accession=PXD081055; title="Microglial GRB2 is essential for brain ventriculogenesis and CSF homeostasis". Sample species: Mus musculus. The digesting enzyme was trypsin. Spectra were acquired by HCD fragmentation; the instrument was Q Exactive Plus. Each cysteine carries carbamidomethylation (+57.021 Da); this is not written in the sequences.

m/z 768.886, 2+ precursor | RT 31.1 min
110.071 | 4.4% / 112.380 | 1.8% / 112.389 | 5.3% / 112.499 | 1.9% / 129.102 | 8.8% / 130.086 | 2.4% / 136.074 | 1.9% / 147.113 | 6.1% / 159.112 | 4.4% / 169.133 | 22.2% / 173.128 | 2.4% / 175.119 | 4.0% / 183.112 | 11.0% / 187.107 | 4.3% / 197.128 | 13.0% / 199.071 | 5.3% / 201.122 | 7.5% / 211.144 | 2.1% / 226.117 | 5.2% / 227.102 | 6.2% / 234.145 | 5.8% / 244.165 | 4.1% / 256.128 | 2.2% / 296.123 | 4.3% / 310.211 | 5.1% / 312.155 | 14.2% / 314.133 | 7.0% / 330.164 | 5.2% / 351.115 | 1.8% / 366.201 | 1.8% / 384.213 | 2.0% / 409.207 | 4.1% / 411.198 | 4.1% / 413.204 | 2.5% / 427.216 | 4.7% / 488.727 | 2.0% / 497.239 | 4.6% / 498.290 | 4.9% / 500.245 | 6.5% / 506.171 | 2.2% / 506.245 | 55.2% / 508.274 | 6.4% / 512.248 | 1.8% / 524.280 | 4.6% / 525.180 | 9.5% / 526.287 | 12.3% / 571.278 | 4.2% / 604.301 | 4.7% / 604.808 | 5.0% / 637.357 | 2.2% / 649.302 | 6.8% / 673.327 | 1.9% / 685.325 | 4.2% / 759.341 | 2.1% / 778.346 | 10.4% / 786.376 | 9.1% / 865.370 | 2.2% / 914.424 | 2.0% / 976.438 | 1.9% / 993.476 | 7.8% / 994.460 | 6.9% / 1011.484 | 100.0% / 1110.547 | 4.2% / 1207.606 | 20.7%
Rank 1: LSEPVPQTNAHESK [99%]
Modified residues: none
Chemical formula: C65H105N19O24
Theoretical neutral mass: 1535.7580 Da
Bond coverage: 11 of 13
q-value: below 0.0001
Taxon: Mus musculus
Neutral mass: 1535.757 Da
Residues the ladder does not order: L1-S2, H11-E12
What each peak is:
110.071 | 4.4% (immonium H) / 112.380 | 1.8% (unassigned) / 112.389 | 5.3% (unassigned) / 112.499 | 1.9% (unassigned) / 129.102 | 8.8% (y1-H2O) / 130.086 | 2.4% (y1-NH3) / 136.074 | 1.9% (unassigned) / 147.113 | 6.1% (y1) / 159.112 | 4.4% (unassigned) / 169.133 | 22.2% (int(PV-CO)) / 173.128 | 2.4% (a2) / 175.119 | 4.0% (unassigned) / 183.112 | 11.0% (b2-H2O) / 187.107 | 4.3% (unassigned) / 197.128 | 13.0% (int(PV)) / 199.071 | 5.3% (unassigned) / 201.122 | 7.5% (b2) / 211.144 | 2.1% (unassigned) / 226.117 | 5.2% (int(PQ)) / 227.102 | 6.2% (int(EP)) / 234.145 | 5.8% (y2) / 244.165 | 4.1% (unassigned) / 256.128 | 2.2% (unassigned) / 296.123 | 4.3% (int(SEP-H2O)) / 310.211 | 5.1% (unassigned) / 312.155 | 14.2% (b3-H2O) / 314.133 | 7.0% (int(SEP)) / 330.164 | 5.2% (b3) / 351.115 | 1.8% (unassigned) / 366.201 | 1.8% (unassigned) / 384.213 | 2.0% (unassigned) / 409.207 | 4.1% (b4-H2O) / 411.198 | 4.1% (unassigned) / 413.204 | 2.5% (int(SEPV)) / 427.216 | 4.7% (b4) / 488.727 | 2.0% (unassigned) / 497.239 | 4.6% (y9-H2O^2+) / 498.290 | 4.9% (a5) / 500.245 | 6.5% (y4) / 506.171 | 2.2% (unassigned) / 506.245 | 55.2% (y9^2+) / 508.274 | 6.4% (b5-H2O) / 512.248 | 1.8% (int(PQTNA)) / 524.280 | 4.6% (unassigned) / 525.180 | 9.5% (unassigned) / 526.287 | 12.3% (b5) / 571.278 | 4.2% (y5) / 604.301 | 4.7% (y11^2+) / 604.808 | 5.0% (y11^2+ 13C) / 637.357 | 2.2% (unassigned) / 649.302 | 6.8% (int(PQTNAH)) / 673.327 | 1.9% (unassigned) / 685.325 | 4.2% (y6) / 759.341 | 2.1% (unassigned) / 778.346 | 10.4% (unassigned) / 786.376 | 9.1% (y7) / 865.370 | 2.2% (unassigned) / 914.424 | 2.0% (y8) / 976.438 | 1.9% (unassigned) / 993.476 | 7.8% (y9-H2O) / 994.460 | 6.9% (y9-NH3) / 1011.484 | 100.0% (y9) / 1110.547 | 4.2% (y10) / 1207.606 | 20.7% (y11)